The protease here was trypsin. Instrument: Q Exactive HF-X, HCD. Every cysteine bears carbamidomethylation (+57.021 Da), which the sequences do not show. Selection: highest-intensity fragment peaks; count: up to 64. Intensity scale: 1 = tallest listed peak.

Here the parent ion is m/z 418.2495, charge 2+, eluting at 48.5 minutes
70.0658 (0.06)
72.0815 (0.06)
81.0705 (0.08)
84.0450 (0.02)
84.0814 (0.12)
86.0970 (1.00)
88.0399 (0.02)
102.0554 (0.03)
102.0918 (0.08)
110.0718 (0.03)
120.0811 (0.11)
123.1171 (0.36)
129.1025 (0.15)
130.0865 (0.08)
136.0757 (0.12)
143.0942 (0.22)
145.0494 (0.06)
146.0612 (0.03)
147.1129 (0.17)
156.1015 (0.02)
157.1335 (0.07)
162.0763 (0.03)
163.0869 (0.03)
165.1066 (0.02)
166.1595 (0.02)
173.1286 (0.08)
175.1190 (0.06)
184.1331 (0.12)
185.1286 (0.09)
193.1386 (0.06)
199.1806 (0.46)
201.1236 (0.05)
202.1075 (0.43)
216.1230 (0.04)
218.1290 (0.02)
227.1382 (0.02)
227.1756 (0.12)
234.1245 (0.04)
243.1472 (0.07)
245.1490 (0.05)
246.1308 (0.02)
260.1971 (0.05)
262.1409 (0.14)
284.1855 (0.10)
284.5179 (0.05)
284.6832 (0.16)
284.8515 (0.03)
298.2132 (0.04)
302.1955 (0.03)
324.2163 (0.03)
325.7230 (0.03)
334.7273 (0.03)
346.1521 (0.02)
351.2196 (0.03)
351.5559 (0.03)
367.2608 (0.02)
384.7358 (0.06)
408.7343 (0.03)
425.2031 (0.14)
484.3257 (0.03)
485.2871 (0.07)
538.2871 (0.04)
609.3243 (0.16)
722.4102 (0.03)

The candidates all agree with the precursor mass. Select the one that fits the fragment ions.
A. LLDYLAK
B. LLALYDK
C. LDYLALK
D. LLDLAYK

Answer: B

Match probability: 0.99
Fragment annotation:
147.1129,y1
262.1409,y2
425.2031,y3
538.2871,y4
609.3243,y5
722.4102,y6
227.1756,b2
298.2132,b3
129.1025,y1-H2O
130.0865,y1-NH3
199.1806,a2
157.1335,int LA-CO
185.1286,int LA
84.0814,immonium K-NH3
86.0970,immonium L/I
88.0399,immonium D
136.0757,immonium Y